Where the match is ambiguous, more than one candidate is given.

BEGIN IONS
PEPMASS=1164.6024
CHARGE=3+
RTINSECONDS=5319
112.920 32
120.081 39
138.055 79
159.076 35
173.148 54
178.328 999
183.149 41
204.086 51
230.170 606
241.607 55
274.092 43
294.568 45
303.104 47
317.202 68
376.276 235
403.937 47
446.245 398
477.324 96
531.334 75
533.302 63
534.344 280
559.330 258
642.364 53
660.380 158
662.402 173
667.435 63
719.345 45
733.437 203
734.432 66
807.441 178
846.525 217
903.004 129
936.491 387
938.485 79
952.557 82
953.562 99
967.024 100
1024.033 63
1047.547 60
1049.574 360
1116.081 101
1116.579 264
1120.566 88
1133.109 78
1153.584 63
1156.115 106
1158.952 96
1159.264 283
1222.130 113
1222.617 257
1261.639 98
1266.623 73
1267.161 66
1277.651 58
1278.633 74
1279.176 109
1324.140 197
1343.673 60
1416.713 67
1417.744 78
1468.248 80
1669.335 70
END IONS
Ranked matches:
1) (+229.16)-SEITFELPDNAK(+229.16)QC(+57.02)FYEDIAQGTK(+229.16) [99%]
Theoretical neutral mass: 3490.7899 Da
Intensity explained: 52%
Cleavages seen: 14 of 23
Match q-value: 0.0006
Peptide ends: one end was not made by the enzyme
Ion assignments: imm(F) at 120.081, int GT at 159.076, whole tag at 230.170, b1 at 317.202, y1 at 376.276, b2 at 446.245, y2 at 477.324, a3 at 531.334, y3 at 534.344, b3 at 559.330, b4-H2O at 642.364, b4 at 660.380, y4 at 662.402, y5 at 733.437, b5 at 807.441, y6 at 846.525, b6 at 936.491, b7 at 1049.574, y15++ at 1116.081, y15++ isotope at 1116.579, y17++ at 1222.130, b9 at 1261.639, y20++ at 1416.713

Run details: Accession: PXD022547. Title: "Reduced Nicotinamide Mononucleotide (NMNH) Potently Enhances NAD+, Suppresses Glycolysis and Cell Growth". Sample source (organism): Homo sapiens. Sample details: material: cultured cells. The digest was prepared with trypsin. Tandem mass spectra were obtained on Orbitrap Fusion Lumos by means of HCD fragmentation.